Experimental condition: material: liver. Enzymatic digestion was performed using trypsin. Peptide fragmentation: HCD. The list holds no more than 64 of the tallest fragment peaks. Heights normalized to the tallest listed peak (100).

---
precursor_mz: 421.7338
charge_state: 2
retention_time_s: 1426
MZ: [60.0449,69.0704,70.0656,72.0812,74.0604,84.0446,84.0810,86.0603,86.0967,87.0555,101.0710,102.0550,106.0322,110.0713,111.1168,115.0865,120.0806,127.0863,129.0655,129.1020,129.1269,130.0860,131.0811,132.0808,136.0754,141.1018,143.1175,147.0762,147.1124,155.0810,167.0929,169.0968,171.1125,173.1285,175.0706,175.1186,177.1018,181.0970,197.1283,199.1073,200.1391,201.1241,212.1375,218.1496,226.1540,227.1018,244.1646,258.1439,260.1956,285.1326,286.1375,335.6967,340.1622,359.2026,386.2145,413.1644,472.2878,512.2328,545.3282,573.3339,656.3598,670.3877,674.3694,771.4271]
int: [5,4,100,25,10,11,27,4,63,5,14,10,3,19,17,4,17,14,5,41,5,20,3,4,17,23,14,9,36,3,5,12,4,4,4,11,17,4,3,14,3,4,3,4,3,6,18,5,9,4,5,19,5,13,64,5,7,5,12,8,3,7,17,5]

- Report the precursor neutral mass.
  841.453 Da, the result of (m/z minus 1.00728) times 2.

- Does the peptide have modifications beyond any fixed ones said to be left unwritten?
  Modifications to report: none.

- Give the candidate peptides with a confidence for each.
  APEGEVLK, 0.99

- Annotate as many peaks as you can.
  70.0656 imm P, 72.0812 imm V, 84.0446 imm E-H2O, 84.0810 imm K-NH3, 86.0967 imm L/I, 102.0550 imm E, 129.1020 y1-H2O, 130.0860 y1-NH3, 141.1018 a2, 147.1124 y1, 169.0968 b2, 199.1073 PE-CO internal, 227.1018 PE internal, 260.1956 y2, 286.1375 GEV internal, 386.2145 y7^2, 413.1644 PEGE internal, 512.2328 PEGEV internal, 545.3282 y5, 656.3598 y6-H2O, 674.3694 y6, 771.4271 y7

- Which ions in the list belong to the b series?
  b2.

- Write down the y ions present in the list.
  y1, y2, y5, y6 and y7.